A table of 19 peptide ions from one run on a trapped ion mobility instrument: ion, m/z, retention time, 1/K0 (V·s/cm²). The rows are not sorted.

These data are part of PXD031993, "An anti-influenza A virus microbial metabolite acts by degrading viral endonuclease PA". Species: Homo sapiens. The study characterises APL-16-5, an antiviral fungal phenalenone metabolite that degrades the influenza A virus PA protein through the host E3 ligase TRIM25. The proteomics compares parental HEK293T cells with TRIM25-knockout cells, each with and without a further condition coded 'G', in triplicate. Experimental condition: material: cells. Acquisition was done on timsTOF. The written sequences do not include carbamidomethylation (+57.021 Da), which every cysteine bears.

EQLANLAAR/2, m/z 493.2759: 17.4 min, 1/K0 0.840
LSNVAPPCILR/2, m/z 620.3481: 47.3 min, 1/K0 0.915
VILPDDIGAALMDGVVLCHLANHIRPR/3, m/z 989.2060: 84.7 min, 1/K0 1.173
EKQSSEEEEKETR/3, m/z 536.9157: 5.8 min, 1/K0 0.850
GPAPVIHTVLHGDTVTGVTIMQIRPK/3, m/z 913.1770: 56.8 min, 1/K0 1.188
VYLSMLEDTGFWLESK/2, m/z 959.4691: 86.4 min, 1/K0 1.173
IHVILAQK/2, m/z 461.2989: 21.4 min, 1/K0 0.847
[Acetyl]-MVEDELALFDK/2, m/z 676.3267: 86.4 min, 1/K0 0.975
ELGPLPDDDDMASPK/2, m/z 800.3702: 45.0 min, 1/K0 1.109
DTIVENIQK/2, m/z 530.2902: 26.4 min, 1/K0 0.854
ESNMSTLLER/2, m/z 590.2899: 37.4 min, 1/K0 0.920
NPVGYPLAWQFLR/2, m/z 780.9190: 81.9 min, 1/K0 1.046
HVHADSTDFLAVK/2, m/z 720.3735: 27.4 min, 1/K0 1.028
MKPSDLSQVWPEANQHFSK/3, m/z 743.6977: 49.3 min, 1/K0 0.925
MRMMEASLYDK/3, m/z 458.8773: 39.9 min, 1/K0 0.763
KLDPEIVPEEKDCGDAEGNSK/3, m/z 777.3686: 24.3 min, 1/K0 0.964
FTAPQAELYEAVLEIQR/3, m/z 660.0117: 83.5 min, 1/K0 0.925
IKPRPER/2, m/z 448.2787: 6.3 min, 1/K0 0.813
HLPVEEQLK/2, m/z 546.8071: 21.5 min, 1/K0 0.910